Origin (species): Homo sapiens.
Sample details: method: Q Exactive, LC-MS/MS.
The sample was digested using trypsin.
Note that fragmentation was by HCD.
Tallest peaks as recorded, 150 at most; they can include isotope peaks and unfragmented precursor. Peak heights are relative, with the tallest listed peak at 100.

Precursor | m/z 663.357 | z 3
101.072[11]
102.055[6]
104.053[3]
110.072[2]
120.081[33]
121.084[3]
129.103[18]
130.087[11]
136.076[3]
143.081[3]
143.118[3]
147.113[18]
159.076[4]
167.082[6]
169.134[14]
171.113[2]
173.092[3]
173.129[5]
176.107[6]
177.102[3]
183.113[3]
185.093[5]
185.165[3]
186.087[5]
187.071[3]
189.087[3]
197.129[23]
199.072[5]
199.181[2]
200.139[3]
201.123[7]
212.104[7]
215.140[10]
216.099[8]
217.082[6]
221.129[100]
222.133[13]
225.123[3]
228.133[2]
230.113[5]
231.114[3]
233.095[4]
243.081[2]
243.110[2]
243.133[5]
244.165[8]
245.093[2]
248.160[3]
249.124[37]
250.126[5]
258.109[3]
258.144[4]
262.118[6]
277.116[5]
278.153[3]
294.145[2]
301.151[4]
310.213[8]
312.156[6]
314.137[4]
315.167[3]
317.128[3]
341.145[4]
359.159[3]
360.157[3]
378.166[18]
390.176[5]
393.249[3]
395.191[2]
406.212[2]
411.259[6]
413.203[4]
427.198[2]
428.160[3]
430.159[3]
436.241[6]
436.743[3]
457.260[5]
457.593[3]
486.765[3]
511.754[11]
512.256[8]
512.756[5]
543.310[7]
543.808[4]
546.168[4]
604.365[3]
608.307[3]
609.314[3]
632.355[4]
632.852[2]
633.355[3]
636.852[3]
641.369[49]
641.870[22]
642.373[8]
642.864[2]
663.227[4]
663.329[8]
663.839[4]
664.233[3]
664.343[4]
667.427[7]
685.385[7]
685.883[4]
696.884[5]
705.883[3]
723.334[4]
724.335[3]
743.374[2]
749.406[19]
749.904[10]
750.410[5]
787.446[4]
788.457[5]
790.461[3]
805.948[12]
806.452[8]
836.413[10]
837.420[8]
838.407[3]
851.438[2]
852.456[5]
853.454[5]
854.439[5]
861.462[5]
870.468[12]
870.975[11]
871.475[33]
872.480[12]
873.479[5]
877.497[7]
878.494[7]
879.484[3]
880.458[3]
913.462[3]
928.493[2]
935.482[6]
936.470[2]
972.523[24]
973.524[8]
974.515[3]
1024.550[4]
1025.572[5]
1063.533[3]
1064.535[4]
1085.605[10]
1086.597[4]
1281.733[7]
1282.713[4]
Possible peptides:
1. TFEISEPVITPSQRQQK, probability 0.99
PTMs: none
Source protein: Non-structural maintenance of chromosomes element 4 homolog A (NSMCE4A, Q9NXX6)
Protein's organism: Homo sapiens
Observed mass: 1987.049 Da
Stretches of unproven order: T1-F2, P7-V8, P11-Q16
Peaks accounted for: 221.129 (a2); 641.369 (y11++); 249.124 (b2); 871.475 (y7); 120.081 (immonium F); 972.523 (y8); 197.129 (int PV); 641.870 (y11++ 13C); 749.406 (y13++); 378.166 (b3); 147.113 (y1); 129.103 (y1-H2O); 169.134 (int PV-CO); 222.133 (a2 13C); 870.468 (y15++); 872.480 (y7 13C); 805.948 (y14++); 130.087 (y1-NH3); 870.975 (y15++ 13C); 101.072 (immonium Q); 749.904 (y13++ 13C); 1085.605 (y9); 215.140 (int IT); 973.524 (y8 13C); 310.213 (int PVI); 216.099 (int SQ); 642.373 (y11++ 13C2); 806.452 (y14++ 13C); 1281.733 (y11); 201.123 (int IS); 543.310 (y9++); 167.082 (int PS-H2O); 935.482 (y16-NH3++); 411.259 (int PVIT); 436.241 (y7++); 217.082 (int SE); 102.055 (immonium E); 696.884 (y12-H2O++); 277.116 (int FE); 750.410 (y13++ 13C2); 173.129 (int IS-CO); 873.479 (y7 13C2); 243.133 (int EI); 185.093 (int PS); 250.126 (b2 13C); 861.462 (y15-H2O++); 199.072 (int SE-H2O); 314.137 (int SEP); 258.144 (y2-NH3); 413.203 (int SEPV); 543.808 (y9++ 13C); 360.157 (b3-H2O); 225.123 (int EI-H2O); 486.765 (y8++); 705.883 (y12++); 189.087 (int SE-CO); 121.084 (immonium F 13C); 231.114 (b2-H2O); 436.743 (y7++ 13C); 183.113 (int IS-H2O)